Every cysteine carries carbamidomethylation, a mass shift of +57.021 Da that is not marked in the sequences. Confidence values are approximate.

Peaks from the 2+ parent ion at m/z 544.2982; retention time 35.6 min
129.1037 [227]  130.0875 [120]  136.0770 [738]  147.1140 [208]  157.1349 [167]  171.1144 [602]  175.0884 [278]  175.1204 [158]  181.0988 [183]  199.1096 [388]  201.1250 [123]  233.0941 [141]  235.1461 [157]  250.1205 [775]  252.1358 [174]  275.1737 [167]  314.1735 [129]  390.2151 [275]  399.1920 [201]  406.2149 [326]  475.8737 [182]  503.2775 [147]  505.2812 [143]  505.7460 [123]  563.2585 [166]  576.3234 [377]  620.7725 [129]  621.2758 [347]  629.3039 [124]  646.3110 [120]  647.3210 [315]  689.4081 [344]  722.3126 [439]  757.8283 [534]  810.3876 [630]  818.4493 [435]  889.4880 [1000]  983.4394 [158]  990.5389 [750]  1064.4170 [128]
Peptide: PTAEIAVMGAK (very high)
Modifications: none
Monoisotopic mass: 1086.5743 Da
Precursor mass error: +6.9 ppm
Intensity explained: 49%
Bonds covered: 9 of 10
Protein match: Propionyl-CoA carboxylase beta chain, mitochondrial (PCCB, P05166)
Protein positions: 456-466
Protein's organism: Homo sapiens
Annotated peaks:
129.1037 y1-18
130.0875 y1-17
147.1140 y1
171.1144 a2
181.0988 b2-18
199.1096 b2
201.1250 y2-17
252.1358 b3-18
275.1737 y3
314.1735 AEI internal
399.1920 b4
406.2149 y4
505.2812 y5
576.3234 y6
689.4081 y7
818.4493 y8
889.4880 y9
990.5389 y10

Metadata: The sample material stems from Homo sapiens. Spectra were acquired by HCD fragmentation.